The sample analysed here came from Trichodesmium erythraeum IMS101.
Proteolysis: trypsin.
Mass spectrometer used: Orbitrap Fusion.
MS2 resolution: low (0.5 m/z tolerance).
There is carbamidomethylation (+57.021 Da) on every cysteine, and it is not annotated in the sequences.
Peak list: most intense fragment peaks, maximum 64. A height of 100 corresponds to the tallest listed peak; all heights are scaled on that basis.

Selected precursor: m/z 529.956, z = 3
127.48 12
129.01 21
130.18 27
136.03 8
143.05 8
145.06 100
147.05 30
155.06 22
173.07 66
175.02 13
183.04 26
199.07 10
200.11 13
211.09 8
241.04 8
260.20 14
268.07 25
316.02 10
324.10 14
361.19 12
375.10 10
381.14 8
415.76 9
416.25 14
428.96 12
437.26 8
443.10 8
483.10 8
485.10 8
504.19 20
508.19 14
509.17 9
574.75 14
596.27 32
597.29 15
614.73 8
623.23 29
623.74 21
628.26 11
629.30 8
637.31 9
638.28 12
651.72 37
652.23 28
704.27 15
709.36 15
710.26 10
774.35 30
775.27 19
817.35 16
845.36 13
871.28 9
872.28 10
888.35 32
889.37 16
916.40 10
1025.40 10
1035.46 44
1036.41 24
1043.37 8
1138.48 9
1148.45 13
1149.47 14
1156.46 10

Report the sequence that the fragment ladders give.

The precursor at m/z 529.956 with charge 3+ has a neutral mass of 1586.846 Da.

Take water plus a proton (19.018) as the start and read the y series from the C-terminus:
y1 147.05: +128.03 = K/Q
y2 260.20: +113.15 = L/I
y3 361.19: +100.99 = T
y4 508.19: +147.00 = F
y5 637.31: +129.12 = E
y6 774.35: +137.04 = H
y7 888.35: +114.00 = N
y8 1035.46: +147.11 = F
y9 1148.45: +112.99 = L/I
MH+ exceeds the last y ion by 439.40, corresponding to a gap (residues unknown)

So far the sequence reads <gap 439.40>LFNHEFTL(K/Q), with masses in place of the unread parts. Leu and Ile weigh the same, so both are written L.

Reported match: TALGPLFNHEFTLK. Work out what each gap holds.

439.40 Da is TALGP, whose residues add up to 439.243.
Its calculated mass is 1586.846 Da, and the precursor gives 1586.846.

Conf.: 0.99
Matched peaks: 129.01 y1-H2O, 145.06 a2, 147.05 y1, 155.06 b2-H2O, 173.07 b2, 260.20 y2, 268.07 b3-H2O, 361.19 y3, 508.19 y4, 574.75 y9++, 623.23 y10++, 637.31 y5, 651.72 y11++, 774.35 y6, 775.27 y6 isotope, 888.35 y7, 889.37 y7 isotope, 1035.46 y8, 1036.41 y8 isotope, 1148.45 y9